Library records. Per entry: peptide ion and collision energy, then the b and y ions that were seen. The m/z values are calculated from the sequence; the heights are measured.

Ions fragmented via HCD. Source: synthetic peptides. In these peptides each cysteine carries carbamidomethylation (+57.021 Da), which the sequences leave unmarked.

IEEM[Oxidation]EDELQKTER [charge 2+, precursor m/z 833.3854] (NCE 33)
175.119 <46> y1
243.134 <100> b2
304.162 <24> y2
372.177 <42> b3
405.209 <78> y3
533.304 <61> y4
574.283 <11> y9 2+
647.801 <36> y10 2+
661.363 <64> y5
712.322 <79> y11 2+
774.447 <70> y6
776.843 <65> y12 2+
892.324 <13> b7
903.489 <79> y7
1018.516 <78> y8
1147.559 <88> y9
1294.594 <13> y10
1423.637 <29> y11

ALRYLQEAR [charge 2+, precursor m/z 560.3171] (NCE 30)
175.119 <36> y1
185.128 <9> b2
246.156 <100> y2
341.230 <13> b3
373.221 <2> b6 2+
375.199 <7> y3
468.257 <3> y7 2+
473.261 <2> b8 2+
503.257 <10> y4
616.341 <13> y5
617.377 <9> b5
745.436 <15> b6
779.405 <35> y6
874.478 <89> b7
945.515 <19> b8

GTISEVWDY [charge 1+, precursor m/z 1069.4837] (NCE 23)
272.160 <1> b3
297.108 <1> y2
359.193 <3> b4
483.187 <20> y3
488.235 <26> b5
582.256 <20> y4
587.304 <100> b6
711.298 <7> y5
773.383 <58> b7
798.330 <10> y6
888.410 <46> b8
911.415 <4> y7

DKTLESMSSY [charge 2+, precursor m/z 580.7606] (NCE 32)
182.081 <100> y1
244.129 <11> b2
269.113 <55> y2
345.177 <8> b3
356.145 <11> y3
458.261 <8> b4
587.304 <17> b5
674.336 <17> b6
805.376 <11> b7
892.408 <16> b8
979.440 <13> b9

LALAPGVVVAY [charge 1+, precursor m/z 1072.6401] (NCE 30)
185.128 <20> b2
253.118 <5> y2
298.213 <59> b3
369.250 <32> b4
466.302 <20> b5
523.324 <90> b6
622.392 <41> b7
704.398 <100> y7
721.461 <30> b8
775.435 <12> y8
820.529 <17> b9

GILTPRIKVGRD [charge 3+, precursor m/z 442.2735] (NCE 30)
134.045 <5> y1
171.113 <12> b2
284.197 <3> b3
287.669 <17> y5 2+
319.703 <3> b6 2+
347.167 <28> y3
440.292 <47> b8 2+
446.236 <76> y4
470.788 <25> y8 2+
489.827 <4> b9 2+
521.312 <33> y9 2+
574.331 <99> y5
577.854 <100> y10 2+
687.415 <26> y6
751.482 <27> b7

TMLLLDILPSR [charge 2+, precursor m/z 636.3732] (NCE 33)
175.119 <5> y1
233.095 <100> b2
262.151 <2> y2
346.180 <72> b3
359.204 <45> y3
459.264 <17> b4
472.288 <29> y4
572.348 <3> b5
585.372 <48> y5
687.375 <5> b6
700.399 <82> y6
800.459 <2> b7
813.483 <92> y7
926.567 <55> y8
1039.651 <40> y9